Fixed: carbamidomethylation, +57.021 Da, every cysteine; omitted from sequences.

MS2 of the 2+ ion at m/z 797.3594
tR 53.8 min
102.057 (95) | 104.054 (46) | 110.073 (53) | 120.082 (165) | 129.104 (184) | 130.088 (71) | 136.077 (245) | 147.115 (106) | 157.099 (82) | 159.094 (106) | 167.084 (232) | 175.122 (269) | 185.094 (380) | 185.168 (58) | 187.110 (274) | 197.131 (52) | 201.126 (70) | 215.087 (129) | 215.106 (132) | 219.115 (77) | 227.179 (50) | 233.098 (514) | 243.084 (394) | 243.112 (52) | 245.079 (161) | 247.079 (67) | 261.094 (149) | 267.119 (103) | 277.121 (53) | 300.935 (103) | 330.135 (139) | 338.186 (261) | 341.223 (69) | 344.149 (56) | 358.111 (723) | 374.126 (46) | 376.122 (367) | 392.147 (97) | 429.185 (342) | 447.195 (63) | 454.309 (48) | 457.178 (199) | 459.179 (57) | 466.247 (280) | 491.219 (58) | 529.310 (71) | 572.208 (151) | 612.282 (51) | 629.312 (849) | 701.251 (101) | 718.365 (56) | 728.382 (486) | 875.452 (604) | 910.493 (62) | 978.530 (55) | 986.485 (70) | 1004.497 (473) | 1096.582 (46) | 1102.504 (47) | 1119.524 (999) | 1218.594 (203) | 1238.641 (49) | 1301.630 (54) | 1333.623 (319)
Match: EMDVDEFVYQYR (prob. 99%)
Modifications: none | Elemental formula: C71H100N16O24S | Calculated mass: 1592.6817 Da | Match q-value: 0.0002 | Taxon: Carnobacterium maltaromaticum | Observed mass: 1592.704 Da
Matched peaks: 102.06 = a_1 | 104.05 = M immonium | 120.08 = F immonium | 136.08 = Y immonium | 175.12 = y_1 | 187.11 = int DV-CO | 215.11 = int DV | 233.10 = a_2 | 243.08 = b_2-H2O | 245.08 = int DE | 247.08 = int MD | 261.09 = b_2 | 277.12 = int EF | 330.14 = int DVD | 338.19 = y_2 | 344.15 = int VDE | 358.11 = b_3-H2O | 376.12 = b_3 | 457.18 = b_4-H2O | 459.18 = int DVDE | 466.25 = y_3 | 491.22 = int VDEF | 572.21 = b_5-H2O | 612.28 = y_4-NH3 | 629.31 = y_4 | 701.25 = b_6-H2O | 728.38 = y_5 | 875.45 = y_6 | 986.49 = y_7-H2O | 1004.50 = y_7 | 1102.50 = y_8-NH3 | 1119.52 = y_8 | 1218.59 = y_9 | 1333.62 = y_10

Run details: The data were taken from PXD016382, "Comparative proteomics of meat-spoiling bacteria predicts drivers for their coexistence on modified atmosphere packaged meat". Sample conditions: material: bacterial cells; medium: meat simulation medium; time: exponential growth phase. Protein cleavage by trypsin. The peptide ions were fragmented by HCD; the mass spectrometer was Q Exactive HF-X.